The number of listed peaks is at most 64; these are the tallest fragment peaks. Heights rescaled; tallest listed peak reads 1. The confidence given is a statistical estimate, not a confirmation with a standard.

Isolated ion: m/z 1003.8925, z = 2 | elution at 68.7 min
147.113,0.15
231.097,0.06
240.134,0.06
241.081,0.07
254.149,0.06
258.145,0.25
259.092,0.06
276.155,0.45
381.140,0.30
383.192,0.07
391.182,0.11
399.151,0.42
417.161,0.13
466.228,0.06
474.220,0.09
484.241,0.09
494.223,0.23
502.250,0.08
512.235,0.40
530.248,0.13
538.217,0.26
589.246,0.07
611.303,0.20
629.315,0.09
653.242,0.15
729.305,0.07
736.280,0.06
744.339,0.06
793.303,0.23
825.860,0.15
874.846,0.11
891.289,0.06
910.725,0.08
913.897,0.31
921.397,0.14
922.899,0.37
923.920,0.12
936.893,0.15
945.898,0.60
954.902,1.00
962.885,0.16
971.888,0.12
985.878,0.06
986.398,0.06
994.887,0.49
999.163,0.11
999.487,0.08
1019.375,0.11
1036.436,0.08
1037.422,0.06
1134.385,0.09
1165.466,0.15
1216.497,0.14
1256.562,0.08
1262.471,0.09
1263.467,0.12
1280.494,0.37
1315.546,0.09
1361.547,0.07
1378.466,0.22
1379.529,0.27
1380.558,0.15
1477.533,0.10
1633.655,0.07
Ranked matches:
1. EEGTLVDEDKGT[Phospho]DM[Oxidation]DEK: 0.98
Modifications: phosphorylation on T12 and oxidation on M14
Elemental formula: C76H124N19O40PS
Calculated monoisotopic mass: 2005.7711 Da
Cleavages seen: 13 of 16
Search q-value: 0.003
Precursor neutral mass: 2005.770 Da
Order taken from the database: G3-T4, G11-T12
Explained peaks: 147.113 y1, 231.097 a2, 241.081 b2-H2O, 258.145 y2-H2O, 259.092 b2, 276.155 y2, 391.182 y3, 399.151 b4-H2O, 417.161 b4, 474.220 y4-CH4SO, 502.250 a5, 512.235 b5-H2O, 530.248 b5, 538.217 y4, 589.246 y5-CH4SO, 611.303 b6-H2O, 629.315 b6, 653.242 y5, 736.280 y6-H3PO4, 744.339 b7, 793.303 y7-H3PO4, 825.860 y15-H3PO4^2, 874.846 y15^2, 891.289 y7, 921.397 y8-H3PO4, 954.902 parent-H3PO4^2, 971.888 parent-CH4SO^2, 994.887 parent-H2O^2, 1019.375 y8, 1036.436 y9-H3PO4, 1134.385 y9, 1165.466 y10-H3PO4, 1256.562 b12-H3PO4, 1280.494 y11-H3PO4, 1378.466 y11, 1477.533 y12, 1633.655 b15-H3PO4

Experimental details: The biological material was derived from Arabidopsis thaliana. Sample details: material: seedling nuclei; time: 10 days old; genotype: DEK3-GFP wild type; treatment: GFP immunoprecipitation; extract: anti-GFP pull-down of cross-linked nuclear extract. Digestion of the proteins employed trypsin. The peptide ions were fragmented by HCD; the mass spectrometer was Q Exactive.